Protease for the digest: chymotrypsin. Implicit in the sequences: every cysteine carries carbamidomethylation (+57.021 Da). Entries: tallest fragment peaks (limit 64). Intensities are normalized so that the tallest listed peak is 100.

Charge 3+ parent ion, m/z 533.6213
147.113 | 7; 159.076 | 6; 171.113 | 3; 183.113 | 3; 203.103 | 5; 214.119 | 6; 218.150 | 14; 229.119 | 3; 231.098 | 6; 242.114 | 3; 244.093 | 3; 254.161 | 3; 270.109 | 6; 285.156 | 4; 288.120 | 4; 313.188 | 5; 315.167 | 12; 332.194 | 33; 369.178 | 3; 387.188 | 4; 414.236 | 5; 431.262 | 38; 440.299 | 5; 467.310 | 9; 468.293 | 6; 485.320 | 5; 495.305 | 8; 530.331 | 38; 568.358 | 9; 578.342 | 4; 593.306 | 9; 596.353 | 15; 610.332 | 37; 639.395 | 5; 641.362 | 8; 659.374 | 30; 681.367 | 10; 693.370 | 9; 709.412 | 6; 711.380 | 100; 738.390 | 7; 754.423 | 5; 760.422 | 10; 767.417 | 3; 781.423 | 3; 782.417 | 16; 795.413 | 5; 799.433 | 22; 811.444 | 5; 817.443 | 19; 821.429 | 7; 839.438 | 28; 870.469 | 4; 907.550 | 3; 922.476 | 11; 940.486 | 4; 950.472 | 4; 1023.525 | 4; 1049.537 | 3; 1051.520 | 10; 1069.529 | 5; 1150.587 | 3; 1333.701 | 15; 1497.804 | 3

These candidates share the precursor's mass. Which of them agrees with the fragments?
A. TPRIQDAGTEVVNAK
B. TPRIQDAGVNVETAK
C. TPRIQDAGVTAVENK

Choose A, TPRIQDAGTEVVNAK. Tally of matched b and y ions: 16 for A, 10 for B and 9 for C.

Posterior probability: 99%
Matched peaks: y_1 (147.113) | GT internal (159.076) | a_2 (171.113) | TE-CO internal (203.103) | VN internal (214.119) | y_2 (218.150) | EV internal (229.119) | TE internal (231.098) | QD internal (244.093) | PR internal (254.161) | GTE-H2O internal (270.109) | VNA internal (285.156) | GTE internal (288.120) | VVN internal (313.188) | y_3-NH3 (315.167) | y_3 (332.194) | GTEV internal (387.188) | y_4-NH3 (414.236) | y_4 (431.262) | a_4 (440.299) | b_4 (468.293) | PRIQ internal (495.305) | y_5 (530.331) | a_5 (568.358) | b_5-H2O (578.342) | b_5 (596.353) | PRIQD internal (610.332) | y_6-H2O (641.362) | y_6 (659.374) | PRIQDA internal (681.367) | b_6-H2O (693.370) | b_6 (711.380) | a_7 (754.423) | y_7 (760.422) | b_7 (782.417) | y_8-H2O (799.433) | a_8 (811.444) | y_8 (817.443) | b_8-H2O (821.429) | b_8 (839.438) | y_9-H2O (870.469) | b_9-H2O (922.476) | b_9 (940.486) | b_10-H2O (1051.520) | b_10 (1069.529) | b_11-H2O (1150.587) | y_14 (1497.804)